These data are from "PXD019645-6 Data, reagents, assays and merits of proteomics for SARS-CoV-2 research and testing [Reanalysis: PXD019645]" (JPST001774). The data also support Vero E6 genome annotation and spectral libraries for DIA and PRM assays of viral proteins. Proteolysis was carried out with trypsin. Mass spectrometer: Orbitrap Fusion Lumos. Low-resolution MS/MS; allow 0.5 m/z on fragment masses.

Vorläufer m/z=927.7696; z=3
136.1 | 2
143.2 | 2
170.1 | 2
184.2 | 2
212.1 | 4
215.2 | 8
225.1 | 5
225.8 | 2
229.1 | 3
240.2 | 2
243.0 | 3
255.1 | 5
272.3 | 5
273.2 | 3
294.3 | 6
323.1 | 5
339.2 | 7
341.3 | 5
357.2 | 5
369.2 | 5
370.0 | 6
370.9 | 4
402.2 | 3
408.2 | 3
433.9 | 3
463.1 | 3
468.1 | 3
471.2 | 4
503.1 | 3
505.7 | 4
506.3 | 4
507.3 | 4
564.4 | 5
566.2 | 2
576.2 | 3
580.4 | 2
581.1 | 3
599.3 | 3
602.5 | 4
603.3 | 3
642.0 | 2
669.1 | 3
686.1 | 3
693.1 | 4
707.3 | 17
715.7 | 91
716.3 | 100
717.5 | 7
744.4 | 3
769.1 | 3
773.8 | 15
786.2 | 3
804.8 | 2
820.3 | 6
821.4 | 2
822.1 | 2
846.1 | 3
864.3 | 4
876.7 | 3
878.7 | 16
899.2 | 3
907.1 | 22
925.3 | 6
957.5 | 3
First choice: ELNNQQQNGPIDPENNRGQESFPR
Confidence in the match: very strong, 99%
Precursor mass error: +0.3 ppm | Matched intensity: 47% | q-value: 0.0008 | Measured neutral mass: 2780.287 Da
Peak identities: 716.3 y12^2 | 907.1 y16^2 | 707.3 y12-H2O^2 or y12-NH3^2 | 878.7 y15^2 | 773.8 y13^2 | 215.2 a2 | 339.2 b3-H2O | 820.3 y7 | 225.1 b2-H2O | 357.2 b3 | 272.3 y2 | 506.3 y4 | 471.2 b4 | 599.3 b5 | 243.0 b2 | 821.4 y7 isotope